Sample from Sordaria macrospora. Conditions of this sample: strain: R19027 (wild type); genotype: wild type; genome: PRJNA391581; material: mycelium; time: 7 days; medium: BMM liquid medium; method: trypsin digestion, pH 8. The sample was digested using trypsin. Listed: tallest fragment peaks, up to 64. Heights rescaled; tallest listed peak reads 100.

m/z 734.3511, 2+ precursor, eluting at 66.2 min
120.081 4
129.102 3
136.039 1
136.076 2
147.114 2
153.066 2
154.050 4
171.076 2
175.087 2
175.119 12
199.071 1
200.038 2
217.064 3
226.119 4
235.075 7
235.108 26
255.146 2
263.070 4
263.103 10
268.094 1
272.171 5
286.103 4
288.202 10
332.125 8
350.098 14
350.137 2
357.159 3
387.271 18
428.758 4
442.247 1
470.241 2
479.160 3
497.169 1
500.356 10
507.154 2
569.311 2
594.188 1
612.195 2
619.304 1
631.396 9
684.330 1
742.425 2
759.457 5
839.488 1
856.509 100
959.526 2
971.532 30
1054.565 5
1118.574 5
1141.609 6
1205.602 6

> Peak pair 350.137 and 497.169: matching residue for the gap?
The residue mass of methionine (M) with oxidation is 147.035, which matches the gap of 147.032.

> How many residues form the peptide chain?
12 residues in total.

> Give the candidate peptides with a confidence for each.
DFSM[Oxidation]DPQMIVIR, probability 99%

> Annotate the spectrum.
856.509  y(7)+
971.532  y(8)+
235.108  a(2)+
387.271  y(3)+
175.119  y(1)+
500.356  y(4)+
288.202  y(2)+
263.103  b(2)+
631.396  y(5)+
332.125  b(3)-H2O+
235.075  int(SM[Oxidation])
1141.609  y(10)-CH4SO+
1205.602  y(10)+
759.457  y(6)+
1118.574  y(9)+
1054.565  y(9)-CH4SO+
263.070  int(M[Oxidation]D)
428.758  y(7)++
120.081  immonium F
226.119  int(PQ)
217.064  int(SM[Oxidation]-H2O)
479.160  b(4)-H2O+
357.159  int(PQM)
350.137  b(3)+
470.241  int(PQMI)
612.195  b(5)+
742.425  y(6)-NH3+
569.311  int(PQMIV)
497.169  b(4)+
839.488  y(7)-NH3+
594.188  b(5)-H2O+

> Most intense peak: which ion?
Ion y(7)+ is the peak at m/z 856.509: the last 7 residues (PQMIVIR), charge 1+.

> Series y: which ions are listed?
y1, y2, y3, y4, y5, y6, y7, y8, y9 and y10.

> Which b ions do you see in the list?
b2, b3, b4 and b5.